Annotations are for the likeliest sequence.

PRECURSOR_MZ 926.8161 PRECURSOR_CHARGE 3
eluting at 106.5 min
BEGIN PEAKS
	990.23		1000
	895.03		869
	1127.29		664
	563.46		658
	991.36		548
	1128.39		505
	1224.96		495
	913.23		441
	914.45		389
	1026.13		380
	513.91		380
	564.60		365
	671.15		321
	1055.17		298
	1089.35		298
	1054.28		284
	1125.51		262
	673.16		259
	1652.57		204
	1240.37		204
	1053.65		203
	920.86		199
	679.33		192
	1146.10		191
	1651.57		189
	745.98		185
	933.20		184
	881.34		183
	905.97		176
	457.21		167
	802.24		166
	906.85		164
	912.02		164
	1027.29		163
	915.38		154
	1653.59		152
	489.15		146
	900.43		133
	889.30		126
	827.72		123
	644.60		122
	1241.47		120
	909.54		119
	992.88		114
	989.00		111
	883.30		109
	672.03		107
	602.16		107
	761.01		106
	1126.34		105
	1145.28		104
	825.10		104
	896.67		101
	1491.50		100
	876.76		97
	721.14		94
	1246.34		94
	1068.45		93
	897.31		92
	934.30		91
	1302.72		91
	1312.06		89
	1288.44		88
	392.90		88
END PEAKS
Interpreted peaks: 489.15: y4+, 602.16: y5+ +L, 673.16: y6+ +A, 802.24: y7+ +E, 933.20: y8+ +M, 990.23: y9+ +G, 1127.29: y10+ +H, 1240.37: y11+ +L, 745.98: y13++ +SY, 827.72: y14++ +Y, 876.76: y15++ +V, 1054.28: y18++ +LEI, 1224.96: y21++ +PQD, 671.15: b4+, 913.23: b6+ +LE, 1125.51: b8+ +IV, 1288.44: b9+ +Y, 1651.57: b12+ +SYL, 895.03: b13++ +H, 1089.35: b17++, 1145.28: b18++ +L, 1246.34: b20++ +SN, 1302.72: b21++ +L, 989.00: b15++ or y17-H2O++, 920.86: parent-H2O+++, 672.03: b4+ isotope, 934.30: y8+ isotope, 991.36: y9+ isotope, 1126.34: b8+ isotope, 1128.39: y10+ isotope, 1241.47: y11+ isotope, 1652.57: b12+ isotope
Ranking:
#1 (tmt)-TPQDLEIVYSYLHGMEALSNLR: 0.99
Elemental formula: C121[13C]4H197N30[15N]O38S
Share of listed intensity explained: 59%
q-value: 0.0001
Protein's organism: Mus musculus
Observed mass: 2777.426 Da
Residues whose order the peaks leave open: P2-D4, L5-E6, S10-Y11, S19-N20

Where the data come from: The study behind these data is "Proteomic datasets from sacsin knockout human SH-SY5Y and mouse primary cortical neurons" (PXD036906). The sample is from Mus musculus. Peptides were generated by digestion with trypsin. Fragmentation | CID. Fragment masses are of low resolution, good to about 0.5 m/z.